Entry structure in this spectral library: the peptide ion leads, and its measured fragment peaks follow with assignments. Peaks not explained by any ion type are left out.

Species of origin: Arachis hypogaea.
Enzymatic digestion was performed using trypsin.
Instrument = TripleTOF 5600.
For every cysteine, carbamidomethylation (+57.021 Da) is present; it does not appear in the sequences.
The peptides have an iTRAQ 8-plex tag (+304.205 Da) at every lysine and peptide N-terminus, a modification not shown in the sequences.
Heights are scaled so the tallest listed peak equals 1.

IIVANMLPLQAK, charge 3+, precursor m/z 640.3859
- 418.297, 1.00 "b1"
- 531.374, 0.56 "b2"
- 815.532, 0.56 "b5"
- 630.448, 0.55 "b3"
- 451.314, 0.54 "y1"
- 701.473, 0.37 "b4"
- 860.561, 0.22 "y5"
- 1059.653, 0.19 "b7"
- 650.402, 0.19 "y3"
- 946.569, 0.19 "b6"
- 787.538, 0.16 "a5"
- 633.380, 0.15 "y3-NH3"
- 763.483, 0.12 "y4"
- 390.300, 0.10 "a1"
- 602.457, 0.07 "a3"
Conf.: 99%

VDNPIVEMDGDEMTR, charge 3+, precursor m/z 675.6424
- 633.345, 1.00 "b3"
- 519.303, 0.30 "b2"
- 708.294, 0.21 "y6"
- 175.122, 0.17 "y1"
- 404.280, 0.16 "b1"
- 823.318, 0.10 "y7"
- 1182.492, 0.10 "y10"
- 843.500, 0.07 "b5"
- 651.283, 0.06 "y5"
- 942.538, 0.05 "b6"
- 616.329, 0.04 "b3-NH3"
- 1083.417, 0.04 "y9"
- 954.365, 0.04 "y8"
- 1065.387, 0.03 "y9-H2O"
Conf.: 99%